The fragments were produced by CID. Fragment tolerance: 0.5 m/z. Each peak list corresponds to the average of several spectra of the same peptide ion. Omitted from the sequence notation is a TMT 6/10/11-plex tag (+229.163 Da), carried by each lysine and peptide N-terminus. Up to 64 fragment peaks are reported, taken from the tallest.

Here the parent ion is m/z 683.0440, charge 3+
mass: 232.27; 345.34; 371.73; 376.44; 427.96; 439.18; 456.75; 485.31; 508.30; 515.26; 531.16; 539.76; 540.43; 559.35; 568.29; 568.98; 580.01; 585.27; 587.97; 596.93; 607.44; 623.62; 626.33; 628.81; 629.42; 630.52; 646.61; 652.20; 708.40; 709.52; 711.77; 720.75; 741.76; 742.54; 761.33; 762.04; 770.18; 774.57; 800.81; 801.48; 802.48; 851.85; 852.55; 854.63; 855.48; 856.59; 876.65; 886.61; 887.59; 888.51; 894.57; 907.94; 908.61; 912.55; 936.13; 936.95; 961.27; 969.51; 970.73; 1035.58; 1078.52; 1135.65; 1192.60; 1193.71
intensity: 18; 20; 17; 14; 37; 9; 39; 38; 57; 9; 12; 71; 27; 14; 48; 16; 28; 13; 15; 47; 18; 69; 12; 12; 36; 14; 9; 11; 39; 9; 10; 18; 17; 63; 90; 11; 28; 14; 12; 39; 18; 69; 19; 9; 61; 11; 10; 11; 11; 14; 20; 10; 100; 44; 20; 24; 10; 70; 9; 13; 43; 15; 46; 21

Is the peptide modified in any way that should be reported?
No, none.

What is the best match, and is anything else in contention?
1. DAVNLLGGPSWTVYLGR | firm

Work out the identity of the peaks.
mz,ion
232.27,y2
345.34,y3 or b1
485.31,b8^2
508.30,y4
515.26,b3
539.76,y9^2
568.29,y10^2
587.97,y11-H2O^2
596.93,y11^2
607.44,y5
629.42,b4
630.52,b4 13C
708.40,y6
709.52,y6 13C
720.75,b12^2
742.54,b5
761.33,b13-H2O^2
851.85,y16^2 or b14^2
855.48,b6
856.59,b6 13C
894.57,y7 or b7-H2O
908.61,b15^2
912.55,b7
936.95,b16^2
969.51,b8
1078.52,y9
1135.65,y10 or b10-H2O
1192.60,y11
1193.71,y11 13C

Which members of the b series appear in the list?
b3, b4, b5, b6, b7, b8, b12, b15 and b16.

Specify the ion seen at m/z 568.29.
m/z 568.29 = y10^2; the last 10 residues (GPSWTVYLGR), charge 2+.

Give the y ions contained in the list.
y2, y4, y5, y6, y9, y10 and y11.